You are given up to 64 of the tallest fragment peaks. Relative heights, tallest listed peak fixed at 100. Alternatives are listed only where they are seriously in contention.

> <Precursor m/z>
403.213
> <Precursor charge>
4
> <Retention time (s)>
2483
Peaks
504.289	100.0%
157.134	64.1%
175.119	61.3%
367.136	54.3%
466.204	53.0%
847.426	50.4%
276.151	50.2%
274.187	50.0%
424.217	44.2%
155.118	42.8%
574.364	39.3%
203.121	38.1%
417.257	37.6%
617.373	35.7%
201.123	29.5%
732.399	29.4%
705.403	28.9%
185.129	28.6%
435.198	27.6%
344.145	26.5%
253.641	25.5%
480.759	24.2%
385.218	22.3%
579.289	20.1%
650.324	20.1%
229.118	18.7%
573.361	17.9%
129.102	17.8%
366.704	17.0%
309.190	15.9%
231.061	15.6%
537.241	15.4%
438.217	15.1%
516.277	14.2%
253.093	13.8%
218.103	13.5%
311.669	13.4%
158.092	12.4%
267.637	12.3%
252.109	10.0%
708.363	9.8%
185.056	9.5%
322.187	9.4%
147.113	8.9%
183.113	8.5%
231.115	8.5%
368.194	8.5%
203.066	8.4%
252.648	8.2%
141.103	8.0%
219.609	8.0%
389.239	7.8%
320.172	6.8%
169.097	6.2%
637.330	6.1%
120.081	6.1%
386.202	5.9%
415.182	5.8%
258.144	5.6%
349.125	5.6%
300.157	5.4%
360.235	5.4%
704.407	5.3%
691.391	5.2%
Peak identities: 175.12 = y1 | 360.24 = y3 | 417.26 = y4 | 504.29 = y5 | 252.65 = y5++ | 617.37 = y6 | 309.19 = y6++ | 732.40 = y7 | 366.70 = y7++ | 847.43 = y8 | 424.22 = y8++ | 480.76 = y9++ | 516.28 = y10++ | 252.11 = b3 | 367.14 = b4 | 466.20 = b5 | 579.29 = b6 | 650.32 = b7 | 158.09 = y1-NH3 | 349.13 = b4-H2O | 157.13 = int(IA-CO) | 183.11 = int(LS-H2O) | 185.13 = int(IA) | 201.12 = int(LS) | 203.07 = int(DD-CO) | 229.12 = int(LD) | 231.06 = int(DD) | 253.09 = int(HD) | 258.14 = int(LSG) | 300.16 = int(ALD) | 344.15 = int(LDD) | 415.18 = int(ALDD)
Putative IDs:
1) GGHDVIALDDLSGGKR - high
Bond coverage: 12 of 15; Precursor neutral mass: 1608.823 Da

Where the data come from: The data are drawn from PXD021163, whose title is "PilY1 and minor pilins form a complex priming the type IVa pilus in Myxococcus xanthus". The specimen is from Myxococcus xanthus DK 1622. Experimental condition: strain: DK1622 derivative. Proteolysis: trypsin. Recorded on Q Exactive.